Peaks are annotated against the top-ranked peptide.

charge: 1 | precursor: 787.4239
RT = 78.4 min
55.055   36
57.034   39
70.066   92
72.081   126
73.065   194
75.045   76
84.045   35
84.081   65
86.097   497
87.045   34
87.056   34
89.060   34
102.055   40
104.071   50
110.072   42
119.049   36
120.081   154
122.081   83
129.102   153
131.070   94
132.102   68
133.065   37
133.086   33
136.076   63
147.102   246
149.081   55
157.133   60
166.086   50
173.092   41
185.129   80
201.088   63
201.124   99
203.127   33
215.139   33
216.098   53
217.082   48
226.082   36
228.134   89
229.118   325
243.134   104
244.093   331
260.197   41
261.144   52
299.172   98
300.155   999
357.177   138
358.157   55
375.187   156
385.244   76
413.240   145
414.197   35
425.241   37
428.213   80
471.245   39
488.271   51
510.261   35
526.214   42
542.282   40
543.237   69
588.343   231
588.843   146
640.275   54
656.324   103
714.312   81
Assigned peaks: 300.155 = b3; 86.097 = imm L/I; 375.187 = y3; 413.240 = b4; 357.177 = y3-H2O; 243.134 = y2-H2O; 656.324 = b6; 185.129 = b2; 385.244 = a4; 132.102 = y1; 157.133 = a2; 261.144 = y2; 488.271 = y4; 102.055 = imm E; 471.245 = y4-NH3; 84.045 = imm E-H2O; 87.056 = imm N
Possible identities:
1. ALDINEL, probability 0.80
Measured neutral mass: 786.417 Da

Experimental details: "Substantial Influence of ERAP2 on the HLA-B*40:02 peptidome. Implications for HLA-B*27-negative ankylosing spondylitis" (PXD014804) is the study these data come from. The sample material stems from Homo sapiens. Sample conditions: strain: HMy2.C1R transfected with HLA-B*40:02; material: B lymphoblastoid cells; extract: HLA class I-bound peptides (W6/32 immunoaffinity, acid elution). Note that the peptides were measured with no protease digestion. Setup: Q Exactive, HCD.